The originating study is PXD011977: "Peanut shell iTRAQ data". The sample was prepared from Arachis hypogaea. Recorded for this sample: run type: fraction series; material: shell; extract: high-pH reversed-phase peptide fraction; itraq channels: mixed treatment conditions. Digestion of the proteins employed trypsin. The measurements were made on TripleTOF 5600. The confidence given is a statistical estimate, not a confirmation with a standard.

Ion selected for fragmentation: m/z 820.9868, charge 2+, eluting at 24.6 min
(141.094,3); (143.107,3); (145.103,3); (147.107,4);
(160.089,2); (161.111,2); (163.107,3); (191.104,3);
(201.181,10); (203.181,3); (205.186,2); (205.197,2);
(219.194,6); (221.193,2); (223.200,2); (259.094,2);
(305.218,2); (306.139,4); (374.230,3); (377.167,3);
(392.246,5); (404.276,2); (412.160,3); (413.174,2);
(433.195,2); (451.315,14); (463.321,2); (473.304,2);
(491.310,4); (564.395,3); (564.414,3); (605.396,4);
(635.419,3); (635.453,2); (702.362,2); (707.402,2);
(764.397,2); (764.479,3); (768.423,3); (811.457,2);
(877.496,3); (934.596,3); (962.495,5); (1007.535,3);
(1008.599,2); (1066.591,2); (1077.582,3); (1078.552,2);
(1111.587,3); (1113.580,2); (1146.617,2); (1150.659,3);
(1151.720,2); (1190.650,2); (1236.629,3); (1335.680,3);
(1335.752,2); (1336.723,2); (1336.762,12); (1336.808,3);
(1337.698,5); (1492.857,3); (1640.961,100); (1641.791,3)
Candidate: [+304.2054]-SVSEGLEALK[+304.2054] - secure
Precursor error: -1.0 ppm; Bond coverage: 7 of 9; Order taken from the database: S3-E4, E7-A8
Ions assigned:
(141.094,3) "unknown"; (143.107,3) "unknown"; (145.103,3) "unknown"; (147.107,4) "unknown";
(160.089,2) "unknown"; (161.111,2) "unknown"; (163.107,3) "unknown"; (191.104,3) "unknown";
(201.181,10) "unknown"; (203.181,3) "unknown"; (205.186,2) "unknown"; (205.197,2) "unknown";
(219.194,6) "unknown"; (221.193,2) "unknown"; (223.200,2) "unknown"; (259.094,2) "unknown";
(305.218,2) "unknown"; (306.139,4) "unknown"; (374.230,3) "unknown"; (377.167,3) "unknown";
(392.246,5) "b(1)"; (404.276,2) "unknown"; (412.160,3) "unknown"; (413.174,2) "unknown";
(433.195,2) "unknown"; (451.315,14) "y(1)"; (463.321,2) "a(2)"; (473.304,2) "b(2)-H2O";
(491.310,4) "b(2)"; (564.395,3) "y(2)"; (564.414,3) "unknown"; (605.396,4) "unknown";
(635.419,3) "unknown"; (635.453,2) "unknown"; (702.362,2) "unknown"; (707.402,2) "unknown";
(764.397,2) "b(5)"; (764.479,3) "y(4)"; (768.423,3) "unknown"; (811.457,2) "unknown";
(877.496,3) "b(6)"; (934.596,3) "y(6)"; (962.495,5) "unknown"; (1007.535,3) "unknown";
(1008.599,2) "unknown"; (1066.591,2) "unknown"; (1077.582,3) "b(8)"; (1078.552,2) "unknown";
(1111.587,3) "unknown"; (1113.580,2) "unknown"; (1146.617,2) "unknown"; (1150.659,3) "y(8)";
(1151.720,2) "unknown"; (1190.650,2) "b(9)"; (1236.629,3) "unknown"; (1335.680,3) "unknown";
(1335.752,2) "unknown"; (1336.723,2) "unknown"; (1336.762,12) "unknown"; (1336.808,3) "unknown";
(1337.698,5) "unknown"; (1492.857,3) "unknown"; (1640.961,100) "parent"; (1641.791,3) "unknown"